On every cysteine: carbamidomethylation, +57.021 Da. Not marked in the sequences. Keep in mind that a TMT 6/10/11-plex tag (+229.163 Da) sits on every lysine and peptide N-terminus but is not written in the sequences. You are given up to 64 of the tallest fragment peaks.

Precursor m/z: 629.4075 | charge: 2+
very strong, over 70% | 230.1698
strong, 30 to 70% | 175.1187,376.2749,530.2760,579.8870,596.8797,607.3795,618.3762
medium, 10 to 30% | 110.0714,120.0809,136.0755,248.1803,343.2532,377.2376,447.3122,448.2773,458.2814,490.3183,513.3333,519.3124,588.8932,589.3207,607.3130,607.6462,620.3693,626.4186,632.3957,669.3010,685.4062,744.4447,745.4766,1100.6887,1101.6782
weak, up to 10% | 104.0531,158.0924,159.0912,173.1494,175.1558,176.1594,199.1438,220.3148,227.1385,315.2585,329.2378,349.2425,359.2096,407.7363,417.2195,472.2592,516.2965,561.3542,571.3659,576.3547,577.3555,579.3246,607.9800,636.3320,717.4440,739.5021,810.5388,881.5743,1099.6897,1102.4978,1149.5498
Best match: FAALLHK
Reliability: 0.99
Calculated mass: 1256.8011 Da
Mass error: -0.5 ppm
Bond coverage: 6 of 6
Protein's organism: Oceanidesulfovibrio marinus
Measured neutral mass: 1256.800 Da
Stretches of unproven order: none
Peak labels:
* 110.0714 = imm. H
* 120.0809 = imm. F
* 230.1698 = whole tag
* 349.2425 = a1
* 376.2749 = y1
* 377.2376 = b1
* 448.2773 = b2
* 513.3333 = y2
* 519.3124 = b3
* 626.4186 = y3
* 632.3957 = b4
* 739.5021 = y4
* 745.4766 = b5
* 810.5388 = y5
* 881.5743 = y6

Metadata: The biological source of the sample is Oceanidesulfovibrio marinus. Digestion protease: trypsin. For these measurements the instrument was Q Exactive Plus and fragmentation was done by HCD.